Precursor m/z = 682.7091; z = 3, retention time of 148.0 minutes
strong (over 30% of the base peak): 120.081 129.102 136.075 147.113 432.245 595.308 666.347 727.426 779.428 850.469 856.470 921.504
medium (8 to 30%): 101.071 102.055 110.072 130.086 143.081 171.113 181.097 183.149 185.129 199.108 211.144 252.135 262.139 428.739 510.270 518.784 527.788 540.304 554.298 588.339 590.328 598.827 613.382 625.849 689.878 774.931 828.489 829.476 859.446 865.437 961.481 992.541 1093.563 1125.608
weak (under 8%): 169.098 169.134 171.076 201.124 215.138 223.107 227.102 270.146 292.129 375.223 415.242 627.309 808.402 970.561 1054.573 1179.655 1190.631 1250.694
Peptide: VMRIINEPTAAAIAYGLDK, firm
Formula: C91H152N24O27S
Calculated mass: 2045.0979 Da
Precursor mass error: +3.7 ppm
From protein: Endoplasmic reticulum chaperone BiP (HSPA5, P11021)
Neutral mass: 2045.105 Da
Identified fragments: immonium E = 102.055 | y1-H2O = 129.102 | y1-NH3 = 130.086 | immonium Y = 136.075 | int. AA = 143.081 | y1 = 147.113 | int. GL = 171.113 | int. PT-H2O = 181.097 | int. AI = 185.129 | int. PT = 199.108 | int. EP = 227.102 | int. PTA-H2O = 252.135 | y2 = 262.139 | int. PTA = 270.146 | int. AYG = 292.129 | y3 = 375.223 | b7++ = 428.739 | y4 = 432.245 | b9-H2O++ = 518.784 | b9++ = 527.788 | b10-H2O++ = 554.298 | y5 = 595.308 | b11++ = 598.827 | b5 = 613.382 | y6 = 666.347 | b6 = 727.426 | y7 = 779.428 | y8 = 850.469 | b7 = 856.470 | y9 = 921.504 | y10 = 992.541 | b9 = 1054.573 | b10 = 1125.608 | y12 = 1190.631

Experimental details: Taxonomy: Homo sapiens. Sample details: method: Q Exactive, LC-MS/MS. Method used for fragmentation: HCD.